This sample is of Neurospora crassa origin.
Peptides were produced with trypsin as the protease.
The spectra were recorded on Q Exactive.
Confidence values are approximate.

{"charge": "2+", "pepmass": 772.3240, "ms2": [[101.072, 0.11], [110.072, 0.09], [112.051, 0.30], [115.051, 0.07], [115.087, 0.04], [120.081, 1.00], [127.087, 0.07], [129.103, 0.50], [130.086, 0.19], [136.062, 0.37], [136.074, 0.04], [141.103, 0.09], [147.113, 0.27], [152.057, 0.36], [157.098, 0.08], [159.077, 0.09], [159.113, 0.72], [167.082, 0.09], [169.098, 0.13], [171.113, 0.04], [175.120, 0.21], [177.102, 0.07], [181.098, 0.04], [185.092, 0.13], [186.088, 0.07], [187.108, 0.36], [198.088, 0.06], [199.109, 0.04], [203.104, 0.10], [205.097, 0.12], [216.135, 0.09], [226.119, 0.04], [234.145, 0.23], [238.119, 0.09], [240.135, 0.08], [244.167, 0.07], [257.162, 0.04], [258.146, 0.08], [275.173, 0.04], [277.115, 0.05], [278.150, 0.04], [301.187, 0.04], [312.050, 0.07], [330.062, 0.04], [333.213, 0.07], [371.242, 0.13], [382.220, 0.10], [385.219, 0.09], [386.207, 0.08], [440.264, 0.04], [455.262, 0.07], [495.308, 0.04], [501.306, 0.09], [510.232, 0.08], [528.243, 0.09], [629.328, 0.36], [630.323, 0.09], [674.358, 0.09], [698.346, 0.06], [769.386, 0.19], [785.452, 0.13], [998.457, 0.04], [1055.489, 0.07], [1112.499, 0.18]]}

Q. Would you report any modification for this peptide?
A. Yes, this peptide has phosphorylation on S10.

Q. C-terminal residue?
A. K = lysine.

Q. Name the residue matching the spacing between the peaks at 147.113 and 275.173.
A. Peak-to-peak difference 128.060; matches glutamine (Q), residue mass 128.059.

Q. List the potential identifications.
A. SVFGGGGDAS(ph)PEQQK
Probability: 99%
Other possibilities: nothing close

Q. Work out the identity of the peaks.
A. 101.07: imm. Q; 115.05: int GG; 120.08: imm. F; 129.10: y1-H2O; 130.09: y1-NH3; 147.11: y1; 159.11: a2; 169.10: b2-H2O; 177.10: int FG-CO; 187.11: b2; 205.10: int FG; 257.16: y2-H2O; 258.15: y2-NH3; 275.17: y2; 385.22: y3-H2O; 386.21: y3-NH3; 528.24: y11-H3PO4++; 629.33: y5; 698.35: y6-H3PO4; 769.39: y7-H3PO4; 998.46: y10-H3PO4; 1055.49: y11-H3PO4; 1112.50: y12-H3PO4

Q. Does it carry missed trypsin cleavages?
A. Missed sites: 0.

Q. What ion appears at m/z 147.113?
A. Ion: y1. m/z: 147.113. Corresponds to the last residue (K), charge 1+.

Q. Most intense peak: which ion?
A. m/z 120.081 is due to imm. F, that is, the immonium ion of phenylalanine.

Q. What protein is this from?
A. Phosducin (NCU00441, Q7RXR8), residues 120 to 134.